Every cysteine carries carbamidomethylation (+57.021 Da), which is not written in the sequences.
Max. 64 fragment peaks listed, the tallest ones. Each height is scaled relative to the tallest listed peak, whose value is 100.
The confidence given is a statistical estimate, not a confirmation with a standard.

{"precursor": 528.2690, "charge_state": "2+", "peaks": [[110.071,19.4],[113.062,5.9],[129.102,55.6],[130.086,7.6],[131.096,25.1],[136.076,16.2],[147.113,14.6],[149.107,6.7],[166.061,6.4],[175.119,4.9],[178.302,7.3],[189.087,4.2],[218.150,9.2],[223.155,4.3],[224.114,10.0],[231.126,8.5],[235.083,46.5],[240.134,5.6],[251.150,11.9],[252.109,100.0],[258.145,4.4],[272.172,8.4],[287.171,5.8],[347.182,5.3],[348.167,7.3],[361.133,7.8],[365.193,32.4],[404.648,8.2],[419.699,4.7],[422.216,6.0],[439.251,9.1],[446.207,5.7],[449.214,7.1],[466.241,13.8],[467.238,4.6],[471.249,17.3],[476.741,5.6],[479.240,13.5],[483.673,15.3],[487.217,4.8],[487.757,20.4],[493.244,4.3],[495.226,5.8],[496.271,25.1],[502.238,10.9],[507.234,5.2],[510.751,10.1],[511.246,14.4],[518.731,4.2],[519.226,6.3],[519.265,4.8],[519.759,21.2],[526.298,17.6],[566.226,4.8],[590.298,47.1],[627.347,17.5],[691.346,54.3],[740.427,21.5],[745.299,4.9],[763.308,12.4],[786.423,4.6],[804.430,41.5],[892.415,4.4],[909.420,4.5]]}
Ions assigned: 110.071 is immonium H; 129.102 is y1-H2O; 130.086 is y1-NH3; 147.113 is y1; 218.150 is y2; 223.155 is HL-CO internal; 224.114 is a2; 235.083 is b2-NH3; 251.150 is HL internal; 252.109 is b2; 347.182 is b3-H2O; 348.167 is b3-NH3; 365.193 is b3; 419.699 is b7(2+); 439.251 is y8-CH4SO(2+); 446.207 is b8-H2O(2+); 449.214 is b4-NH3; 466.241 is b4; 467.238 is b4 iso1; 471.249 is y8(2+); 493.244 is y4; 496.271 is prec-CH4SO(2+); 519.265 is prec-H2O(2+); 519.759 is prec-NH3(2+); 526.298 is y5-CH4SO; 590.298 is y5; 627.347 is y6-CH4SO; 691.346 is b6; 740.427 is y7-CH4SO; 786.423 is y7-H2O; 804.430 is y7; 909.420 is b8
Best candidate: NHLTPQM(ox)AK
Estimated confidence: 99%
Competing matches: none in contention
Formula: C44H74N14O14S; Intensity explained: 70%; Source protein: Cytosolic sulfotransferase 11 (SOT11, Q8RV79); Position in protein: 325-333

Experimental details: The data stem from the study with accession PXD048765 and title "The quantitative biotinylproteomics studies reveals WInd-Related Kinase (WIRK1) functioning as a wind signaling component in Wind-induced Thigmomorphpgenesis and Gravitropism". Biological source: Arabidopsis thaliana. Recorded for this sample: material: aerial parts; treatment: wind 4 m/s for 5 min; genotype: MKK1-TurboID transgenic. Acquired on Orbitrap Fusion Lumos.